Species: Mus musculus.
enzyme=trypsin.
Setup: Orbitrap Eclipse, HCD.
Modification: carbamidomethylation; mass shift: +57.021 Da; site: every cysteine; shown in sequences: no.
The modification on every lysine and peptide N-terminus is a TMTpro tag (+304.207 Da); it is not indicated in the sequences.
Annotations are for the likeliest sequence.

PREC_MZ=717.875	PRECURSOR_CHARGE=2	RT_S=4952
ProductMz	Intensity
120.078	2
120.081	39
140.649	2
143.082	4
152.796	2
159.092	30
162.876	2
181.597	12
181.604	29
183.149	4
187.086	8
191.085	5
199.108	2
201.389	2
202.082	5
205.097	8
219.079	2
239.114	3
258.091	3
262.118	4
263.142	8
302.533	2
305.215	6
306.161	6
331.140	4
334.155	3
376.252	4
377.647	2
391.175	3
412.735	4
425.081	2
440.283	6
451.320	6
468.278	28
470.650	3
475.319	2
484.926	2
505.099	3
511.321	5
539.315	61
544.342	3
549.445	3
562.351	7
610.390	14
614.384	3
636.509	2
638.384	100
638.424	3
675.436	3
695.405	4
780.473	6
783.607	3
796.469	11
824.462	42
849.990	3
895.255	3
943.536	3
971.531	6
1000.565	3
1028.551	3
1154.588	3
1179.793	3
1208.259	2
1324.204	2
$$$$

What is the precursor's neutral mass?
By the relation M = (m/z − 1.00728) × 2, M is 1433.735 Da.

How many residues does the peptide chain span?
A total of 10 residues.

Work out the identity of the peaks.
* 263.142 = y(2)
* 468.278 = b(1)
* 539.315 = b(2)
* 638.384 = b(3)
* 824.462 = b(4)
* 971.531 = b(5)
* 1028.551 = b(6)
* 1154.588 = b(8)-H2O
* 440.283 = a(1)
* 511.321 = a(2)
* 610.390 = a(3)
* 796.469 = a(4)
* 943.536 = a(5)
* 191.085 = internal-SM-CO
* 202.082 = internal-GGS
* 205.097 = internal-FG
* 219.079 = internal-SM
* 262.118 = internal-FGG
* 306.161 = internal-WF-CO
* 334.155 = internal-WF
* 391.175 = internal-WFG
* 120.081 = immonium F
* 159.092 = immonium W
* 305.215 = intact tag

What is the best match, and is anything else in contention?
YAVWFGGSML [very strong]